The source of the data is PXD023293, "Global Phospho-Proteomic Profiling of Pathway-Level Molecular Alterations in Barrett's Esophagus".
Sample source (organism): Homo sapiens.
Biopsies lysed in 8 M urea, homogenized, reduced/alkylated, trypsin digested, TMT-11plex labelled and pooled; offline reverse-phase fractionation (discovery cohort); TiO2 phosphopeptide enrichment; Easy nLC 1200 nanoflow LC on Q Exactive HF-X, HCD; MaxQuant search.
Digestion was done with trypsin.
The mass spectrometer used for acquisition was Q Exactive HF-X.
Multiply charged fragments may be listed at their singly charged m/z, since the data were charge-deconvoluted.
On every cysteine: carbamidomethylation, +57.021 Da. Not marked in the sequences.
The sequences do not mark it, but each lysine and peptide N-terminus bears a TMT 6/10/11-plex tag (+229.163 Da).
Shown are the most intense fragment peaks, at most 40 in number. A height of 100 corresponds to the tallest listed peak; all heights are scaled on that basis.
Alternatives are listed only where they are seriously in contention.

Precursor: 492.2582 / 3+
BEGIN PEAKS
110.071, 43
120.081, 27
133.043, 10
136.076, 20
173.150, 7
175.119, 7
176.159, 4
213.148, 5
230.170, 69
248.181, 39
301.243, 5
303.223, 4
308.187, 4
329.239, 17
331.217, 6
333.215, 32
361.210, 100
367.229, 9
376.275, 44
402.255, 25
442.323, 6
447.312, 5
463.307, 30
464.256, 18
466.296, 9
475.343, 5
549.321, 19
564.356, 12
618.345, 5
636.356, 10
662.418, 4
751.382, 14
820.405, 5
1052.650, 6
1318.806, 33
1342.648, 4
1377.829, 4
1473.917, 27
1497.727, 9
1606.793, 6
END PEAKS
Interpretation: TAFSDCTSK (99%)
Mods: only the fixed ones
Matched intensity: 39%
Bonds covered: 8 of 8
Protein match: ADP-ribosylation factor-related protein 1 (ARFRP1, Q13795)
Residues: 149-157
Peak annotations: 230.170 [tag ion], 376.275 [y1], 463.307 [y2], 120.081 [imm. F], 402.255 [b2], 549.321 [b3], 751.382 [b5], 564.356 [y3], 133.043 [imm. C(cam)], 636.356 [b4], 331.217 [b1], 618.345 [b4-H2O], 303.223 [a1]